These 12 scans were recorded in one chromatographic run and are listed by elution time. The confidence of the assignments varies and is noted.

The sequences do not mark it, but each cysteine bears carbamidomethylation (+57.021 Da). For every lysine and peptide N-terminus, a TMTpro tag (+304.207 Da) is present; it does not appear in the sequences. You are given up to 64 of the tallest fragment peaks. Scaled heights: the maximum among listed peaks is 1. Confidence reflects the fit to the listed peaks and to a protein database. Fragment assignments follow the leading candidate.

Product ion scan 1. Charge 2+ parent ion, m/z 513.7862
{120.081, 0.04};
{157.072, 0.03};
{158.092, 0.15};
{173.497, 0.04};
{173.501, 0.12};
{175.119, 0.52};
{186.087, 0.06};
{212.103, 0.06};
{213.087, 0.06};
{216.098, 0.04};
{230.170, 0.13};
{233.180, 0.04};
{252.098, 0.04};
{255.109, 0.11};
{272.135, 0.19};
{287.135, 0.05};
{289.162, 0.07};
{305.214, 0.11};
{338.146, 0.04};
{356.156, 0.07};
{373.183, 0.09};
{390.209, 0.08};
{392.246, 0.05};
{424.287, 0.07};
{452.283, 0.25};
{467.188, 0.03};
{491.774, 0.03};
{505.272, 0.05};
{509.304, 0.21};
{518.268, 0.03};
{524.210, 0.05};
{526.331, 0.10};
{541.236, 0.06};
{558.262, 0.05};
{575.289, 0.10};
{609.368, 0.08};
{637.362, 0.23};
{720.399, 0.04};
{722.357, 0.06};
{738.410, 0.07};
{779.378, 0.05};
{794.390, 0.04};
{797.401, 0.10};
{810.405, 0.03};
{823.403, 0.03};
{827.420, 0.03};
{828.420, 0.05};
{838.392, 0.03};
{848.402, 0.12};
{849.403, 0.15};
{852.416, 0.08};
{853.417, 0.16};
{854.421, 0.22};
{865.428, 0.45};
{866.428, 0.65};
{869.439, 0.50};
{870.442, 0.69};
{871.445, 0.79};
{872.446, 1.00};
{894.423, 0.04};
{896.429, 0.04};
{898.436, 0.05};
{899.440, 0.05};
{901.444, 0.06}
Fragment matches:
- 175.12: y1 +R
- 289.16: y3 +GG
- 390.21: y4 +T
- 518.27: y5 +Q
- 575.29: y6 +G
- 452.28: b1 +F
- 509.30: b2 +G
- 637.36: b3 +Q
- 738.41: b4 +T
- 158.09: y1-NH3
- 272.14: y3-NH3
- 373.18: y4-NH3
- 558.26: y6-NH3
- 720.40: b4-H2O
- 424.29: a1
- 609.37: a3
- 505.27: p-NH3++
- 216.10: internal-TGG
- 287.14: internal-GQT
- 120.08: imm. F
- 305.21: whole tag
Best candidate: FGQTGGR
Estimated confidence: 25%
Other contenders: FGQGTGR, 10%
The peaks leave doubt about the order of one residue pair.

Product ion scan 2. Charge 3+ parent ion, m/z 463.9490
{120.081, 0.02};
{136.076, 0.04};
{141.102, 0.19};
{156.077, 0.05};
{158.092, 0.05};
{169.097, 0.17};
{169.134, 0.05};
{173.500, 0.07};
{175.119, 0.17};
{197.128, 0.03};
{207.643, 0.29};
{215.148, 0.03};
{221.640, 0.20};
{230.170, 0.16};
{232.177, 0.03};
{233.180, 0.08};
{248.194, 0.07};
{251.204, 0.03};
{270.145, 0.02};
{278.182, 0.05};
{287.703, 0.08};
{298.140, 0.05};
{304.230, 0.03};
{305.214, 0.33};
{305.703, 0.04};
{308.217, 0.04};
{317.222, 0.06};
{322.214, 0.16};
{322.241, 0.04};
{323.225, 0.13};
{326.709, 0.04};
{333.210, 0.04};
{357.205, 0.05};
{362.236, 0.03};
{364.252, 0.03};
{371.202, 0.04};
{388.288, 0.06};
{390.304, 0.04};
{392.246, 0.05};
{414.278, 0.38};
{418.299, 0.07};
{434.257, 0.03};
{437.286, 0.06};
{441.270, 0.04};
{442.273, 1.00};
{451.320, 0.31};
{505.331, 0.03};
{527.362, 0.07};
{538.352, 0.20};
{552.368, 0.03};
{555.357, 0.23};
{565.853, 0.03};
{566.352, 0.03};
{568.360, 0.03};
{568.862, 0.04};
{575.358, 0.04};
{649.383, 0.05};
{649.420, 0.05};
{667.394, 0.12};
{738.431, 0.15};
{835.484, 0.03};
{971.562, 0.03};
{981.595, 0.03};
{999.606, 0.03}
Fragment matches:
- 451.32: y1 +K
- 538.35: y2 +S
- 667.39: y3 +E
- 738.43: y4 +A
- 835.48: y5 +P
- 442.27: b1 +H
- 221.64: b1++
- 555.36: b2 +L
- 278.18: b2++
- 326.71: b3++ +P
- 649.38: y3-H2O
- 414.28: a1
- 527.36: a2
- 141.10: internal-PA-CO
- 169.10: internal-PA
- 298.14: internal-PAE
- 305.21: whole tag
Best candidate: HLPAESK
Estimated confidence: 90%
Calculated mass: 1388.8273 Da

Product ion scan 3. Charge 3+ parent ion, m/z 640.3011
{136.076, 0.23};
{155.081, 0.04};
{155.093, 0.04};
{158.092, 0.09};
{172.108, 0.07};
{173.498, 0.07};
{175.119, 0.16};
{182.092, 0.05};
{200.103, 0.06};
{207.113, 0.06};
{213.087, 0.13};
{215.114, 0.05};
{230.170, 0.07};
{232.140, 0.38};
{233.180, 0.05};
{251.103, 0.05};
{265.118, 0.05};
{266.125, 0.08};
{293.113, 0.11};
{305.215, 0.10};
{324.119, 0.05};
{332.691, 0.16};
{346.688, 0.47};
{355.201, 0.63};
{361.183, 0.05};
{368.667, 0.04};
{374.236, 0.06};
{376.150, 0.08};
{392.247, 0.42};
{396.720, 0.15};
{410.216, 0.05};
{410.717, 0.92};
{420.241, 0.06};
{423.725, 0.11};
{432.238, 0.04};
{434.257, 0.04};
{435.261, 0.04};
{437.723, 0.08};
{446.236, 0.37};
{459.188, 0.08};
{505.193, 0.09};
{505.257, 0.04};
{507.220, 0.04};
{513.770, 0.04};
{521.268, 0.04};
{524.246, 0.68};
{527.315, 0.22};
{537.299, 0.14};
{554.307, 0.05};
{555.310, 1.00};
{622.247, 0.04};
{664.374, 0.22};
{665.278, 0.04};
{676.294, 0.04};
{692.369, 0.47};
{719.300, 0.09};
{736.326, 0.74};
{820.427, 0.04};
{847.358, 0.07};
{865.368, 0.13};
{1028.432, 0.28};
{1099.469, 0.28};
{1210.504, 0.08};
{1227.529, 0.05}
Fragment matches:
- 175.12: y1 +R
- 232.14: y2 +G
- 361.18: y3 +E
- 524.25: y4 +Y
- 736.33: y6 +PD
- 368.67: y6++
- 865.37: y7 +E
- 1028.43: y8 +Y
- 1099.47: y9 +A
- 1227.53: y10 +Q
- 392.25: b1 +S
- 555.31: b2 +Y
- 692.37: b3 +H
- 346.69: b3++
- 820.43: b4 +Q
- 410.72: b4++
- 446.24: b5++ +A
- 158.09: y1-NH3
- 215.11: y2-NH3
- 507.22: y4-NH3
- 622.25: y5-NH3
- 719.30: y6-NH3
- 847.36: y7-H2O
- 1210.50: y10-NH3
- 537.30: b2-H2O
- 437.72: b5-NH3++
- 527.32: a2
- 664.37: a3
- 172.11: internal-QA-CO
- 200.10: internal-QA
- 213.09: internal-PD
- 265.12: internal-YE-CO
- 266.13: internal-HQ
- 293.11: internal-YE
- 376.15: internal-PDY
- 505.19: internal-YEPD
- 136.08: imm. Y
- 305.22: whole tag
Best candidate: SYHQAYEPDYEGR
Estimated confidence: 99%
Calculated mass: 1917.8818 Da

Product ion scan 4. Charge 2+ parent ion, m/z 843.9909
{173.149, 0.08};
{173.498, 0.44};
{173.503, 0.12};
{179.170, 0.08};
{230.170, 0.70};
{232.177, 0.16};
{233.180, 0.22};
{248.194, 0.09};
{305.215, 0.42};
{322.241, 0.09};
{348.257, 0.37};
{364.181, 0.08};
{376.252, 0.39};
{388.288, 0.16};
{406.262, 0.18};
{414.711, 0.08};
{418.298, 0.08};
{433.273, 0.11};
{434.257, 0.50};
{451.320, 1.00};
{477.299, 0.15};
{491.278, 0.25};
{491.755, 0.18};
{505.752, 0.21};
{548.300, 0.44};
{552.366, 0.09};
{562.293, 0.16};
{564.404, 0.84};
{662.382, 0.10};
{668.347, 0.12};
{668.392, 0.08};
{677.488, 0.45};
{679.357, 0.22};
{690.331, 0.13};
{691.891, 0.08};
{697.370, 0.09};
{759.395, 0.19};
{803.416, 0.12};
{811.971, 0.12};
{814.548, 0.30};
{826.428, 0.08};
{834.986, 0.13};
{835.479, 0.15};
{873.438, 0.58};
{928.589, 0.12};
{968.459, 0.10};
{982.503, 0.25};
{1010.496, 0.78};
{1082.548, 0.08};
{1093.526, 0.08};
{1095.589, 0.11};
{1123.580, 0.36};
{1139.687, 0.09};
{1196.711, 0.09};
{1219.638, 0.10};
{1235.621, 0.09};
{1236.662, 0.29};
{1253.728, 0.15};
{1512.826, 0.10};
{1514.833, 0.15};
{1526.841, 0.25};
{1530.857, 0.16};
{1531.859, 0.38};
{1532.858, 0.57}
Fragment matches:
- 451.32: y1 +K
- 564.40: y2 +L
- 677.49: y3 +L
- 814.55: y4 +H
- 928.59: y5 +N
- 1139.69: y7 +PN
- 1196.71: y8 +G
- 1253.73: y9 +G
- 434.26: b1 +E
- 491.28: b2 +G
- 548.30: b3 +G
- 759.40: b5 +PN
- 873.44: b6 +N
- 1010.50: b7 +H
- 505.75: b7++
- 1123.58: b8 +L
- 562.29: b8++
- 1236.66: b9 +L
- 1219.64: b9-NH3
- 406.26: a1
- 982.50: a7
- 1095.59: a8
- 834.99: p-H2O++
- 835.48: p-NH3++
- 305.22: whole tag
Best candidate: EGGPNNHLLK
Estimated confidence: 99%
Calculated mass: 1685.9710 Da | Protein: Carboxypeptidase E (Cpe, P15087)

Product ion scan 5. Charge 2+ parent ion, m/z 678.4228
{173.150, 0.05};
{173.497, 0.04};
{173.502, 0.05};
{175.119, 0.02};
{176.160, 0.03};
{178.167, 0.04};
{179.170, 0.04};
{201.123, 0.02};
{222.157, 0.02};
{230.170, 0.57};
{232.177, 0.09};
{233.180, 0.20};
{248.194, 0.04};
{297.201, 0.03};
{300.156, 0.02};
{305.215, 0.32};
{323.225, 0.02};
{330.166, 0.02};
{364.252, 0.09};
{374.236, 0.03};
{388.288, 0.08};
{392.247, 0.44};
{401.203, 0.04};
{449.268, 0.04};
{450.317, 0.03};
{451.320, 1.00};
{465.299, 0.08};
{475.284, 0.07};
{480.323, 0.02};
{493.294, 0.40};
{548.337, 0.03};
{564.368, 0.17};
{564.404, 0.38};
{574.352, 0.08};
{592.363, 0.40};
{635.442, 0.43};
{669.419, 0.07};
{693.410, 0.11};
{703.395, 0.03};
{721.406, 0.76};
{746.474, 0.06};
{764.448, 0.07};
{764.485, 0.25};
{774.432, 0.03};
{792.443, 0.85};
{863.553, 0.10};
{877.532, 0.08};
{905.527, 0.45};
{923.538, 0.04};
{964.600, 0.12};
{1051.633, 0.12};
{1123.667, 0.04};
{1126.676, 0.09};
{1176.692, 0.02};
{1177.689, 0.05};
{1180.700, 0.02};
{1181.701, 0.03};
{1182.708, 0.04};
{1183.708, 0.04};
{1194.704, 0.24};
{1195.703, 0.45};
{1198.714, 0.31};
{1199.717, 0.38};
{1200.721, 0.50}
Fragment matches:
- 451.32: y1 +K
- 564.40: y2 +I
- 635.44: y3 +A
- 764.49: y4 +E
- 863.55: y5 +V
- 964.60: y6 +T
- 392.25: b1 +S
- 493.29: b2 +T
- 592.36: b3 +V
- 721.41: b4 +E
- 792.44: b5 +A
- 905.53: b6 +I
- 746.47: y4-H2O
- 374.24: y4-NH3++
- 475.28: b2-H2O
- 574.35: b3-H2O
- 703.40: b4-H2O
- 774.43: b5-H2O
- 364.25: a1
- 465.30: a2
- 564.37: a3
- 693.41: a4
- 764.45: a5
- 877.53: a6
- 669.42: p-H2O++
- 201.12: internal-TV
- 300.16: internal-VEA
- 330.17: internal-TVE
- 401.20: internal-TVEA
- 305.22: whole tag
Best candidate: STVEAIK
Estimated confidence: 95%
Calculated mass: 1354.8317 Da

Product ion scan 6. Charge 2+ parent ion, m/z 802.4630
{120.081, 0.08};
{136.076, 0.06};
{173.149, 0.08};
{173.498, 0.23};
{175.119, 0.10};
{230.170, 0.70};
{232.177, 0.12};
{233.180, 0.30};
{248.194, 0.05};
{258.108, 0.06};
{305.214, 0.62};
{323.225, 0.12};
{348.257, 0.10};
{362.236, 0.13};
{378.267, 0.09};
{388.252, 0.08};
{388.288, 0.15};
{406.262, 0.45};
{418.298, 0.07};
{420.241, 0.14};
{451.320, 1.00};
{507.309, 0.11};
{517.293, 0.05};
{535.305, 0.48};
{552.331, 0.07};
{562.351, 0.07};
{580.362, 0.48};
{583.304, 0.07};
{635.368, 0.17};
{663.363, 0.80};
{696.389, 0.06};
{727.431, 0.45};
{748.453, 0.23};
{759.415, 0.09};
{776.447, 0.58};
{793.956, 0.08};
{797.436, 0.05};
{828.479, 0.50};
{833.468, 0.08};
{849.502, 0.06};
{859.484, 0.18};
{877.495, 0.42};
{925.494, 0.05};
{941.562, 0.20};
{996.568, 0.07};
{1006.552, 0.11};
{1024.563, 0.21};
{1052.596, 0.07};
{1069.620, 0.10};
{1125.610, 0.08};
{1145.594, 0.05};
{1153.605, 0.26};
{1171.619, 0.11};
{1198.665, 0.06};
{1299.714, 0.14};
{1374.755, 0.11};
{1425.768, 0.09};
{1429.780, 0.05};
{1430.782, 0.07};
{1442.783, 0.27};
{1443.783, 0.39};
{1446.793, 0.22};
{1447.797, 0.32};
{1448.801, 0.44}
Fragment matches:
- 451.32: y1 +K
- 580.36: y2 +E
- 727.43: y3 +F
- 828.48: y4 +T
- 941.56: y5 +L
- 1069.62: y6 +Q
- 1198.67: y7 +E
- 406.26: b1 +T
- 535.31: b2 +E
- 663.36: b3 +Q
- 776.45: b4 +L
- 877.50: b5 +T
- 1024.56: b6 +F
- 1153.61: b7 +E
- 562.35: y2-H2O
- 1052.60: y6-NH3
- 517.29: b2-H2O
- 759.42: b4-NH3
- 859.48: b5-H2O
- 1006.55: b6-H2O
- 378.27: a1
- 507.31: a2
- 635.37: a3
- 748.45: a4
- 849.50: a5
- 996.57: a6
- 1125.61: a7
- 793.96: p-NH3++
- 258.11: internal-EQ
- 120.08: imm. F
- 305.21: whole tag
Best candidate: TEQLTFEK
Estimated confidence: 99%
Calculated mass: 1602.9114 Da | Protein: Dual specificity protein phosphatase 12 (Dusp12, Q9JIM4)

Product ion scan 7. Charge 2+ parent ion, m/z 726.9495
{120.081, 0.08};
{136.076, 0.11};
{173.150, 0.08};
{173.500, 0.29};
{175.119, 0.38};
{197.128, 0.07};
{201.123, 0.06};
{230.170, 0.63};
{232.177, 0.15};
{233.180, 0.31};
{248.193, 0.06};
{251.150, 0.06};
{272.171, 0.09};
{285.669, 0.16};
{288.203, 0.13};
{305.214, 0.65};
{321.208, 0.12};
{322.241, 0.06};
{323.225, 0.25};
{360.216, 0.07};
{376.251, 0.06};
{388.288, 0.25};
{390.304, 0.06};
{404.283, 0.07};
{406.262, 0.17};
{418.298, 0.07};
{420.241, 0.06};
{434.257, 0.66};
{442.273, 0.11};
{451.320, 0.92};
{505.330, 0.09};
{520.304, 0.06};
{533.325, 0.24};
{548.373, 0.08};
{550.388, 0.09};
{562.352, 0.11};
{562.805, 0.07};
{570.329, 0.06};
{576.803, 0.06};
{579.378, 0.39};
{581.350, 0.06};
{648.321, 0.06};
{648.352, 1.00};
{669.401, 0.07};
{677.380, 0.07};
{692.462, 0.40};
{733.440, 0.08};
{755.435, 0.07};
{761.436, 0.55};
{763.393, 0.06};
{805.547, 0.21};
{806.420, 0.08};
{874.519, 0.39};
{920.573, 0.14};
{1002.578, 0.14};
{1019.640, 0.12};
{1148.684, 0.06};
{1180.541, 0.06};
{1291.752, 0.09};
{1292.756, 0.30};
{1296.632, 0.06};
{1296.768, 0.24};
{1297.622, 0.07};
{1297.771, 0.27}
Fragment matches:
- 451.32: y1 +K
- 579.38: y2 +Q
- 692.46: y3 +L
- 805.55: y4 +I
- 920.57: y5 +D
- 1019.64: y6 +V
- 434.26: b1 +E
- 533.33: b2 +V
- 648.35: b3 +D
- 761.44: b4 +I
- 874.52: b5 +L
- 1002.58: b6 +Q
- 562.35: y2-NH3
- 406.26: a1
- 505.33: a2
- 733.44: a4
- 305.21: whole tag
Best candidate: EVDILQK
Estimated confidence: 45%
Other contenders: EVDLLQK, 45%
The I/L forms fit the peaks equally well.

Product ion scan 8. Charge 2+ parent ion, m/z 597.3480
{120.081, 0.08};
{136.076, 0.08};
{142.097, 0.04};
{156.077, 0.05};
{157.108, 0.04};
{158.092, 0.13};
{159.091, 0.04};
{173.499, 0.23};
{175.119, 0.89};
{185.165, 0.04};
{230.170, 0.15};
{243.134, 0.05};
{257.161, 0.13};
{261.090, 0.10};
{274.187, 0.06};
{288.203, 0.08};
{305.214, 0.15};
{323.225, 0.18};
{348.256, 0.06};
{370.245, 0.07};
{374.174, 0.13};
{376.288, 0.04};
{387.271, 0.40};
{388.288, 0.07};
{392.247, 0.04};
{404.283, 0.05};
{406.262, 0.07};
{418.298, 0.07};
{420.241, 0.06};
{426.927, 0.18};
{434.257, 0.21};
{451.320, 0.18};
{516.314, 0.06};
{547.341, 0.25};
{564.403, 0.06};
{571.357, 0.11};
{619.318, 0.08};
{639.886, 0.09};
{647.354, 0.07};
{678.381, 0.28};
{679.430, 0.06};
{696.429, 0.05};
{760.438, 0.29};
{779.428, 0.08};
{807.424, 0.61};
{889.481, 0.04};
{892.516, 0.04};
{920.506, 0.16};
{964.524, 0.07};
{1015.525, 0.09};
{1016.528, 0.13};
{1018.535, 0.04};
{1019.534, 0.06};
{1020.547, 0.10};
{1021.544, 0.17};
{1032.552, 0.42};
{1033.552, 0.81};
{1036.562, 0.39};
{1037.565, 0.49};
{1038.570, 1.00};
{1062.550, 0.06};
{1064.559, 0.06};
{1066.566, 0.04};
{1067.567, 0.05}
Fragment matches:
- 175.12: y1 +R
- 274.19: y2 +V
- 387.27: y3 +L
- 516.31: y4 +E
- 647.35: y5 +M
- 418.30: b1 +L
- 547.34: b2 +E
- 678.38: b3 +M
- 807.42: b4 +E
- 920.51: b5 +L
- 157.11: y1-H2O
- 158.09: y1-NH3
- 257.16: y2-NH3
- 370.25: y3-NH3
- 779.43: a4
- 892.52: a5
- 374.17: internal-MEL
- 305.21: whole tag
Best candidate: LEMELVR
Estimated confidence: 90%
Calculated mass: 1192.6810 Da | Protein: Coiled-coil domain containing 88C (Ccdc88c, A0A8I5ZTX2)

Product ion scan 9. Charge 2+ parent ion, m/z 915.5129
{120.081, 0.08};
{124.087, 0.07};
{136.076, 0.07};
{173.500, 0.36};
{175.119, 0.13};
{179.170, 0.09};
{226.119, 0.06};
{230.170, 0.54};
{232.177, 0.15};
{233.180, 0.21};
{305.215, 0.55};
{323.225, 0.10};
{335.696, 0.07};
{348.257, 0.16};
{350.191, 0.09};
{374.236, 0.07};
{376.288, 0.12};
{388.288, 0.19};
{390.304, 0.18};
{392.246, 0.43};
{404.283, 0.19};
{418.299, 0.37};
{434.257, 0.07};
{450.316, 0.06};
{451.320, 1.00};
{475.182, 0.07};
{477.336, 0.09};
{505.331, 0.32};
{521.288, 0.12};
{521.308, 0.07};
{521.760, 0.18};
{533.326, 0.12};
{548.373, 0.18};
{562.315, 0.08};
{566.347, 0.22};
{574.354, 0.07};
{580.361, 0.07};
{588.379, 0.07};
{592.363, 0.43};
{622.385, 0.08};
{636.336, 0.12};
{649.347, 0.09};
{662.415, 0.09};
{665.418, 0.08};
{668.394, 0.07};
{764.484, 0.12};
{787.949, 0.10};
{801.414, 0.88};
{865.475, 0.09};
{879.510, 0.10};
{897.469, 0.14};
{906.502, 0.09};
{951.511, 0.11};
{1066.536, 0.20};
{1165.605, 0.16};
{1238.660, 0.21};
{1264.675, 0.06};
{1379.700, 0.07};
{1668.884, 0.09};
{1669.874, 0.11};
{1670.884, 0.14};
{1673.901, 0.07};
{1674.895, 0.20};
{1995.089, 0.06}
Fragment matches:
- 451.32: y1 +K
- 566.35: y2 +D
- 665.42: y3 +V
- 764.48: y4 +V
- 879.51: y5 +D
- 1238.66: y8 +PFD
- 392.25: b1 +S
- 505.33: b2 +L
- 592.36: b3 +S
- 951.51: b6 +PFD
- 1066.54: b7 +D
- 1165.61: b8 +V
- 1264.68: b9 +V
- 1379.70: b10 +D
- 574.35: b3-H2O
- 477.34: a2
- 906.50: p-H2O++
- 475.18: internal-PFDD
- 120.08: imm. F
- 305.22: whole tag
Best candidate: SLSPFDDVVDK
Estimated confidence: 98%
Calculated mass: 1829.0068 Da

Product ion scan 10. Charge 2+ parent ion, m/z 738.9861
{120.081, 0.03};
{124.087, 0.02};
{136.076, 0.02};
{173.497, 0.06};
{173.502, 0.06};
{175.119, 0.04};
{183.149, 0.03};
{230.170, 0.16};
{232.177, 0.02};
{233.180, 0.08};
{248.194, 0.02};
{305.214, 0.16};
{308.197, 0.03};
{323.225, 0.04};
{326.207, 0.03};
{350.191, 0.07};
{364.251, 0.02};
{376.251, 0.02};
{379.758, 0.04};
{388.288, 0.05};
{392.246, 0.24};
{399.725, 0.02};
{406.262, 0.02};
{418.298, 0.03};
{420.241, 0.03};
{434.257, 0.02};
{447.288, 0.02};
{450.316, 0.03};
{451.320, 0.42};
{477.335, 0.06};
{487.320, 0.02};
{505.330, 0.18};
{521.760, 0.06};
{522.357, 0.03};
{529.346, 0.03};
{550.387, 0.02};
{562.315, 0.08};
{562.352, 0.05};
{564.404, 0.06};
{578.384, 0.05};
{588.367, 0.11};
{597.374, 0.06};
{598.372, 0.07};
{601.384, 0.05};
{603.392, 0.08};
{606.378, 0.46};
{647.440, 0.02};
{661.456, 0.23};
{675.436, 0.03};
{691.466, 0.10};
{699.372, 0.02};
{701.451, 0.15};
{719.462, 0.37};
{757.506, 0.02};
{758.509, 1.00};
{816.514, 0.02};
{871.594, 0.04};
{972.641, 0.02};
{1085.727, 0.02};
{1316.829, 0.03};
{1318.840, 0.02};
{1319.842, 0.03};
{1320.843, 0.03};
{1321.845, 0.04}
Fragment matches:
- 451.32: y1 +K
- 564.40: y2 +I
- 661.46: y3 +P
- 758.51: y4 +P
- 379.76: y4++
- 972.64: y6 +LT
- 1085.73: y7 +L
- 392.25: b1 +S
- 505.33: b2 +L
- 719.46: b4 +LT
- 816.51: b5 +P
- 487.32: b2-H2O
- 701.45: b4-H2O
- 364.25: a1
- 477.34: a2
- 691.47: a4
- 308.20: internal-PPI
- 305.21: whole tag
Best candidate: SLLTPPIK
Estimated confidence: 60%

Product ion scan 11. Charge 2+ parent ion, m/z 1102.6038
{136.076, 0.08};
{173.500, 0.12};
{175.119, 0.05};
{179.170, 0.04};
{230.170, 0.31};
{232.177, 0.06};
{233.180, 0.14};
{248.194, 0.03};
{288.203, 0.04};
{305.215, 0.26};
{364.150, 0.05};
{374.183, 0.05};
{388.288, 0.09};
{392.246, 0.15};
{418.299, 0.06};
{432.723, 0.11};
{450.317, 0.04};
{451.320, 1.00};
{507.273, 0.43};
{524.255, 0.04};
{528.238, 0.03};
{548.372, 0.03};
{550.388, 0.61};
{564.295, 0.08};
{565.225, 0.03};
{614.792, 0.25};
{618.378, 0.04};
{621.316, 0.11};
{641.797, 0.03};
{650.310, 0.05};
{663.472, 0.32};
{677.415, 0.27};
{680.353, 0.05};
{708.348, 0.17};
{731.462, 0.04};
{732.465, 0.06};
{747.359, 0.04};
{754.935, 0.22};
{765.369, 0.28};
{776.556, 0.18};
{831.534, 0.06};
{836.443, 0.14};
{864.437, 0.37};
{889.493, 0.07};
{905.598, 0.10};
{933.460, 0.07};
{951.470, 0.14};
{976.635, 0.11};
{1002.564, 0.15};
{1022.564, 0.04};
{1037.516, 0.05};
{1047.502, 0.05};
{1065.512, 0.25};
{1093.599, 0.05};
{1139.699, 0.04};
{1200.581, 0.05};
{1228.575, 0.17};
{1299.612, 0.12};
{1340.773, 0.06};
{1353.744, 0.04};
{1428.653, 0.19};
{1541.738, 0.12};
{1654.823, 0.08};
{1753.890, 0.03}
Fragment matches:
- 451.32: y1 +K
- 550.39: y2 +V
- 663.47: y3 +I
- 776.56: y4 +L
- 905.60: y5 +E
- 976.64: y6 +A
- 1139.70: y7 +Y
- 1340.77: y9 +SN
- 392.25: b1 +S
- 507.27: b2 +D
- 564.30: b3 +G
- 621.32: b4 +G
- 708.35: b5 +S
- 765.37: b6 +G
- 864.44: b7 +V
- 951.47: b8 +S
- 1065.51: b9 +N
- 1228.58: b10 +Y
- 1299.61: b11 +A
- 1428.65: b12 +E
- 1541.74: b13 +L
- 1654.82: b14 +I
- 1753.89: b15 +V
- 747.36: b6-H2O
- 933.46: b8-H2O
- 1047.50: b9-H2O
- 680.35: a5
- 836.44: a7
- 1037.52: a9
- 1200.58: a10
- 1093.60: p-H2O++
- 364.15: internal-YAE
- 136.08: imm. Y
- 305.22: whole tag
Best candidate: SDGGSGVSNYAELIVK
Estimated confidence: 99%
Calculated mass: 2203.1982 Da | Protein: protein-tyrosine-phosphatase (Ptprt, A0ABK0M3K7)

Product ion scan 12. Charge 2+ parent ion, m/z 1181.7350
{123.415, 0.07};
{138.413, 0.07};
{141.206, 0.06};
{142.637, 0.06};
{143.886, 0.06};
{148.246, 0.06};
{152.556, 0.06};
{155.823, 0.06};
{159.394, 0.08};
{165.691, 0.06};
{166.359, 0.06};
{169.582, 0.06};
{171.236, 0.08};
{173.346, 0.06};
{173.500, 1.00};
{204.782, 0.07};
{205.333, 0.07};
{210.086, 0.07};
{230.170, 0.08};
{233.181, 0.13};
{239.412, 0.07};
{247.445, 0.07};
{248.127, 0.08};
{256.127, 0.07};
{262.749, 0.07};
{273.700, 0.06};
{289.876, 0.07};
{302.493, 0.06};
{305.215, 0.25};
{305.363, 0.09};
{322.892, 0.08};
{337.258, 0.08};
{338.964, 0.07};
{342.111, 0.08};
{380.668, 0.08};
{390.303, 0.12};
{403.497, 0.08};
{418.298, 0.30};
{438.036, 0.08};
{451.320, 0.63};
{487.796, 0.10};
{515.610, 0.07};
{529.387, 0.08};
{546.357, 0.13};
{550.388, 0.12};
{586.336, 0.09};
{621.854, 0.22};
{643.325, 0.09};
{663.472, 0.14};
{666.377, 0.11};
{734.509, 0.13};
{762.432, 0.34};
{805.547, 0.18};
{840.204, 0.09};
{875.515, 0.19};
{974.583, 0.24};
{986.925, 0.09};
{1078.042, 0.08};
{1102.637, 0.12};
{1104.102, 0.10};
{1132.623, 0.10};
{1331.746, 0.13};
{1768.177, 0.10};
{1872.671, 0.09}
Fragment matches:
- 451.32: y1 +K
- 550.39: y2 +V
- 663.47: y3 +L
- 734.51: y4 +A
- 805.55: y5 +A
- 418.30: b1 +L
- 546.36: b2 +Q
- 762.43: b4 +ES
- 875.52: b5 +L
- 974.58: b6 +V
- 1102.64: b7 +Q
- 1331.75: b10 +SAA
- 390.30: a1
- 305.22: whole tag
Best candidate: LQESLVQSAAIIAALVK
Estimated confidence: 99%
Calculated mass: 2361.4492 Da | Protein: D-ribitol-5-phosphate cytidylyltransferase (Crppa, Q5S6T3)

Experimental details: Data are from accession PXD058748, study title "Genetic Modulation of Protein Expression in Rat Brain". Taxon: Rattus norvegicus. Experimental condition: material: whole brain. Peptides were generated by digestion with trypsin. Instrument: Orbitrap Fusion; fragmentation: HCD.